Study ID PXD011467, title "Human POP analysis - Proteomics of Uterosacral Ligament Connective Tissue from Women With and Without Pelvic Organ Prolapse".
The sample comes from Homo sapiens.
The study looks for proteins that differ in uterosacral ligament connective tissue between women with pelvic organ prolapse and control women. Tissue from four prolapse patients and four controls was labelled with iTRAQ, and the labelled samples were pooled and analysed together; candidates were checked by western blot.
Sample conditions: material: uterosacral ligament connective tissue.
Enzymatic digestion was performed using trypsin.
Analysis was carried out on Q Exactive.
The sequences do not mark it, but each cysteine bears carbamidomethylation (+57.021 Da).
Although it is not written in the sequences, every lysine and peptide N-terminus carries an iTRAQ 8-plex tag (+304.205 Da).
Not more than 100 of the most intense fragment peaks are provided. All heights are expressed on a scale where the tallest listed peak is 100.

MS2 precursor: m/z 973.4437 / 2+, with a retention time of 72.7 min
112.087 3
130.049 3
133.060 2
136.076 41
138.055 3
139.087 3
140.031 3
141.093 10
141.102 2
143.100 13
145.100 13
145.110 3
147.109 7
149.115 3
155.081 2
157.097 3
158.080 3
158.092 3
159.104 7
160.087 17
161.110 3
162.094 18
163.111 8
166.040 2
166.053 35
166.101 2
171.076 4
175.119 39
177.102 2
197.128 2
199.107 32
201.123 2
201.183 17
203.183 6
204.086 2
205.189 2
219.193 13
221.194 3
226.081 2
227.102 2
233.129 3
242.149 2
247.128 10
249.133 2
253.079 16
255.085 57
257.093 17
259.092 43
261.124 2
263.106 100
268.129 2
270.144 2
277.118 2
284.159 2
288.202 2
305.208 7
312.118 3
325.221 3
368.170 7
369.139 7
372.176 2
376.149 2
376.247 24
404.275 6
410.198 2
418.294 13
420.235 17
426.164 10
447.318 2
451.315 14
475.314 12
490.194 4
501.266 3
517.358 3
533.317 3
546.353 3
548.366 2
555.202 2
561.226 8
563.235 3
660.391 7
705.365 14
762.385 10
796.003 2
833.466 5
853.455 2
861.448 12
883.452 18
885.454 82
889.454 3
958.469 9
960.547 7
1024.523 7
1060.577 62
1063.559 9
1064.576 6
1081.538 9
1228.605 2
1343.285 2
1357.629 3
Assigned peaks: y1 = 166.053, y2 = 263.106, y3 = 426.164, b1 = 420.235, b2 = 533.317, b4 = 705.365, b5 = 762.385, b6 = 861.448, b7 = 1024.523, b8 = 1081.538, b9 = 1228.605, b10 = 1357.629, y2-CH4SO = 199.107, imm. Y = 136.076, whole tag = 305.208
Sequence: DLGDGVYGFEYYPM(+15.99)
Match probability: 65%
Also possible: DLGDGVYGFEYYP(+15.99)M, 35%
The doubt is over which residue is modified.
Protein match: Filamin-A (FLNA, P21333) | Organism: Homo sapiens | Precursor neutral mass: 1944.873 Da